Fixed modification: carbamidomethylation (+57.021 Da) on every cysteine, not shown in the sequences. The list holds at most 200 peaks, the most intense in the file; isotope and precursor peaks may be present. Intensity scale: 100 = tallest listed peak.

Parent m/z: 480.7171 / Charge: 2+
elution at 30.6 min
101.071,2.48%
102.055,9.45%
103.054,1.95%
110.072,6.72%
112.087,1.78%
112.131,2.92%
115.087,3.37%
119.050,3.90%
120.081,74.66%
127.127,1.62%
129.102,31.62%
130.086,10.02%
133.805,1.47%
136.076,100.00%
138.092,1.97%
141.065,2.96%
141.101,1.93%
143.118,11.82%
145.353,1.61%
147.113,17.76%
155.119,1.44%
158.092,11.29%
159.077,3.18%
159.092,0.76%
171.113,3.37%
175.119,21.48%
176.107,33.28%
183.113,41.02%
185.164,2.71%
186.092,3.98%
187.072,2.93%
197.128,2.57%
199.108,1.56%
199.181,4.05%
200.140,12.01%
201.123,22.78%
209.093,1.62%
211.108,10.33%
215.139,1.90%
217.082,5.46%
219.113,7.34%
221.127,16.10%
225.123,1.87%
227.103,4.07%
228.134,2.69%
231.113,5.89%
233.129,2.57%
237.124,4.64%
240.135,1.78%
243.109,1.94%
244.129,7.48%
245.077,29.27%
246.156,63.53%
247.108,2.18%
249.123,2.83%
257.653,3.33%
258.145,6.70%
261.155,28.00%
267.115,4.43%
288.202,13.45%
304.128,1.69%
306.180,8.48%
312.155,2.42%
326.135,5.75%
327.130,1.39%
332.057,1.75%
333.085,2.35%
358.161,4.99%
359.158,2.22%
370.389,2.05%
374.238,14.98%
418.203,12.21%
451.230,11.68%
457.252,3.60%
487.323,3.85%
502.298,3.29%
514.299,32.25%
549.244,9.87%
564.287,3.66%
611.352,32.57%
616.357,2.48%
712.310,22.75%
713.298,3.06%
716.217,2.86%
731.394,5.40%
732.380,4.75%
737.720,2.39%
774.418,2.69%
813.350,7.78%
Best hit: FTYMGDAR
P(correct): 0.99
Could also be: -
Modifications: none | Formula: C42H61N11O13S | Theoretical neutral mass: 959.4171 Da | Bonds covered: 6 of 7 | Protein: Ornithine carbamoyltransferase (argF, S6A930) | Location: 166-173 | Stretches of unproven order: G5-D6
Peak annotations: immonium Y = 136.076, immonium F = 120.081, y2 = 246.156, y6 = 712.310, y1 = 175.119, a2 = 221.127, y4 = 418.203, y1-NH3 = 158.092, y5 = 549.244, y7 = 813.350, b2-H2O = 231.113, b2 = 249.123, immonium R-NH3 = 112.087

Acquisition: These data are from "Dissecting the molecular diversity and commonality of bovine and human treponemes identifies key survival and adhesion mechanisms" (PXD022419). Recorded for this sample: organism: Treponema pedis; material: cell pellet. Proteins were proteolysed with trypsin. Spectrometer: Q Exactive.